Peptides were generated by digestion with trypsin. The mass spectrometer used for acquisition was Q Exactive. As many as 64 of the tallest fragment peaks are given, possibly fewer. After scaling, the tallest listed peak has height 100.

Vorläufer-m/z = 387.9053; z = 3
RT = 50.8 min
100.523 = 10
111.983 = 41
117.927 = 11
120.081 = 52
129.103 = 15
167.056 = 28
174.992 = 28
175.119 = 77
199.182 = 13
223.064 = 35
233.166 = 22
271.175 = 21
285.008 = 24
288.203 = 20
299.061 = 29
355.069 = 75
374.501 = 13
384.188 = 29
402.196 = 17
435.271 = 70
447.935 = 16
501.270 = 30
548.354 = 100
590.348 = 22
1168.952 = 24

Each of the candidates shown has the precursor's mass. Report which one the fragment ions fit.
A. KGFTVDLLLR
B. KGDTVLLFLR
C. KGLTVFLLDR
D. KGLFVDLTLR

B, sequence KGDTVLLFLR. b and y ions with a match: 2 for A, 6 for B, 1 for C and 2 for D.

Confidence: 0.99
Labelled peaks:
120.081 F immonium
175.119 y(1)
271.175 y(2)-NH3
288.203 y(2)
384.188 b(4)-H2O
402.196 b(4)
435.271 y(3)
501.270 b(5)
548.354 y(4)